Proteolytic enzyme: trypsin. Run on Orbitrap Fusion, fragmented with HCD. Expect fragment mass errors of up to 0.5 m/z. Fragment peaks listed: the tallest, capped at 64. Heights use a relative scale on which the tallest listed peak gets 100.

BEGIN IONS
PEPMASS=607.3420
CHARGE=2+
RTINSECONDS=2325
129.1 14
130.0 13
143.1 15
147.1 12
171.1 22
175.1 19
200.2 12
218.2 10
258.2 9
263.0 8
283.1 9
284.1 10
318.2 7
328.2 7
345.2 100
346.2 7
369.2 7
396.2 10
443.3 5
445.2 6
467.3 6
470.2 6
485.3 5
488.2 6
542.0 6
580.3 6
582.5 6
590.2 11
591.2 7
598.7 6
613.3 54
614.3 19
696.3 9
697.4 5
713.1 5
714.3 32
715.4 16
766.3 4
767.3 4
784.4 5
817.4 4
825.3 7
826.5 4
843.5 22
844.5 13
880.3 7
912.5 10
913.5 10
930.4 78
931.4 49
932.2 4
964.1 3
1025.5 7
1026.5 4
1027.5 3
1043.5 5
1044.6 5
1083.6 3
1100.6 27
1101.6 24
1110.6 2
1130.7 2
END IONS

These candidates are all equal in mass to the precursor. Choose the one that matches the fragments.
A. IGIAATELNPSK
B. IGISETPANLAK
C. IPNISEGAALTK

Candidate B. Matching b and y ions: 7 for A, 11 for B and 4 for C.

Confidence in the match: high, 99%
Peak annotations:
mz,ion
129.1,y(1)-H2O
143.1,a(2)
147.1,y(1)
171.1,b(2)
218.2,y(2)
284.1,b(3)
445.2,y(4)
613.3,y(6)
614.3,y(6) isotope
696.3,y(7)-H2O
714.3,y(7)
715.4,y(7) isotope
825.3,y(8)-H2O
843.5,y(8)
844.5,y(8) isotope
912.5,y(9)-H2O
930.4,y(9)
931.4,y(9) isotope
1025.5,y(10)-H2O
1043.5,y(10)
1083.6,y(11)-NH3
1100.6,y(11)